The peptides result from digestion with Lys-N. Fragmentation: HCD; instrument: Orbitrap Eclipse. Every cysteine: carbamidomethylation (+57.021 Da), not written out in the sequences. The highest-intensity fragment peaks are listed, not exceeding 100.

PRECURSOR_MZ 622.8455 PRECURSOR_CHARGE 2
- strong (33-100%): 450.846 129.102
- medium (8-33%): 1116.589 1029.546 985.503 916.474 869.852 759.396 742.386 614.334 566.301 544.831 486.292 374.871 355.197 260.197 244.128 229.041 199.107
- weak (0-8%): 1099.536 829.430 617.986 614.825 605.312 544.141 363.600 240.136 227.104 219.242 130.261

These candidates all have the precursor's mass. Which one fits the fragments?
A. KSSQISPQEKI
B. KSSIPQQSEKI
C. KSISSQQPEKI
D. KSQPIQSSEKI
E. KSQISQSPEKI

Candidate C: KSISSQQPEKI.

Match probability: 0.99
Ion assignments:
| m/z | ion |
|---|---|
| 1116.589 | y10 |
| 759.396 | b7 |
| 985.503 | b9 |
| 486.292 | y4 |
| 916.474 | y8 |
| 742.386 | b7-NH3 |
| 260.197 | y2 |
| 355.197 | int(PEK) |
| 614.334 | p-NH3++ |
| 1029.546 | y9 |
| 199.107 | b2-NH3 |
| 829.430 | y7 |